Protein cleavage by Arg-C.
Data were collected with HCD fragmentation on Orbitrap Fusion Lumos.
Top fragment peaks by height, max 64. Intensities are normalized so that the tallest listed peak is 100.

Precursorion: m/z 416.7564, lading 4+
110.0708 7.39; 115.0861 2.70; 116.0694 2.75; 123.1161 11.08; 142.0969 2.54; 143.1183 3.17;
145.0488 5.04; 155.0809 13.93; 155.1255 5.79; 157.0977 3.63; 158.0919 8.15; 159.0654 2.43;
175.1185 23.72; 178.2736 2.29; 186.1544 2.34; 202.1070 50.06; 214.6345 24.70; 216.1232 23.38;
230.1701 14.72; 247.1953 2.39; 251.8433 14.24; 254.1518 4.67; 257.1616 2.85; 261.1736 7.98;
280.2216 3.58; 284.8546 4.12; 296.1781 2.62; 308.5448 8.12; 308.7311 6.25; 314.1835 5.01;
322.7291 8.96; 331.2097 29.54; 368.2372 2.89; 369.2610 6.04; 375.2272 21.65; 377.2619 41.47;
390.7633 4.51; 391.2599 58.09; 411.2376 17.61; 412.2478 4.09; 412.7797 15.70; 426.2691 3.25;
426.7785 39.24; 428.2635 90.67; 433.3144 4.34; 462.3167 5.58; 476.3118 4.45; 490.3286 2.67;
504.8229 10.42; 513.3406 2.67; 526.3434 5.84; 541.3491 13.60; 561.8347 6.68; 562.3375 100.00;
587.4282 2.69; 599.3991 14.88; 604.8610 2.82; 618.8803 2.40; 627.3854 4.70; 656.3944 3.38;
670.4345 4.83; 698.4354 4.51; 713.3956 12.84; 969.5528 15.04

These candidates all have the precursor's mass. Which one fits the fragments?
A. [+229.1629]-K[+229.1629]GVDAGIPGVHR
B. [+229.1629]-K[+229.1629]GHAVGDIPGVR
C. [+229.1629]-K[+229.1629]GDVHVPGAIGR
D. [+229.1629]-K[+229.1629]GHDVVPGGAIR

Which one? B, [+229.1629]-K[+229.1629]GHAVGDIPGVR.

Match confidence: high
Fragment matches: 110.07 [imm H], 155.08 [internal PG], 157.10 [internal VG], 158.09 [y1-NH3], 175.12 [y1], 214.63 [y4^2], 230.17 [intact tag], 254.15 [internal PGV], 257.16 [y2-NH3], 261.17 [b3^3], 284.85 [b4^3], 314.18 [y3-NH3], 322.73 [b2^2], 331.21 [y3], 375.23 [b7^3], 391.26 [b3^2], 411.24 [y4-NH3], 426.78 [b4^2], 428.26 [y4], 476.31 [b5^2], 504.82 [b6^2], 541.35 [y5], 562.34 [b7^2], 587.43 [b1], 618.88 [b8^2], 713.40 [y7]